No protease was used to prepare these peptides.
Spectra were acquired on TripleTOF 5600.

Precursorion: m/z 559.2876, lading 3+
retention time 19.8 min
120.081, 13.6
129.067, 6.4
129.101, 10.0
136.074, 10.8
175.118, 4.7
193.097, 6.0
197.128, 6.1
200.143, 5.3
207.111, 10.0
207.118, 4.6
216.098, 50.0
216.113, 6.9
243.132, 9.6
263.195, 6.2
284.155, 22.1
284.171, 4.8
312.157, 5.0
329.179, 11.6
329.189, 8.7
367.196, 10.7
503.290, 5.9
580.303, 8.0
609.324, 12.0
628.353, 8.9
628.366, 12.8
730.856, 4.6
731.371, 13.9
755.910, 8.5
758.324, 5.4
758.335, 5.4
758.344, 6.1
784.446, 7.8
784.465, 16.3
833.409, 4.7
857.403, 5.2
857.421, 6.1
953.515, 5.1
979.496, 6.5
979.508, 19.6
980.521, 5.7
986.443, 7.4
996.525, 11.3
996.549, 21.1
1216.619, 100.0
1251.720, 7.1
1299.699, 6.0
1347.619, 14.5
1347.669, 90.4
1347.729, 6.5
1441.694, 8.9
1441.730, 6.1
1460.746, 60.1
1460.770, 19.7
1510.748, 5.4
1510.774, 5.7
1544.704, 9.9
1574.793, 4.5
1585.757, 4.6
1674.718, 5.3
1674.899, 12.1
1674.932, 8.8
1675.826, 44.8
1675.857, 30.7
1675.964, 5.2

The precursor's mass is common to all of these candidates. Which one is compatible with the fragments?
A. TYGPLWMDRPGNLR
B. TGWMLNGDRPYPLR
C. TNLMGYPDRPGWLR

TNLMGYPDRPGWLR, option C. Matched b and y ions per candidate: 2 for A, 2 for B and 12 for C.

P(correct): 99%
Assigned peaks: y(1) +R 175.118, y(5) 628.353, y(6) +R 784.465, y(8) +PD 996.549, y(9)++ +Y 580.303, y(10) +G 1216.619, y(11) +M 1347.669, y(12) +L 1460.746, y(12)++ 730.856, y(13) +N 1574.793, b(2) +TN 216.098, b(3) +L 329.179, y(8)-NH3 979.508, b(3)-NH3 312.157, prec 1675.826, Y immonium 136.074, y(8)-NH3 13C 980.521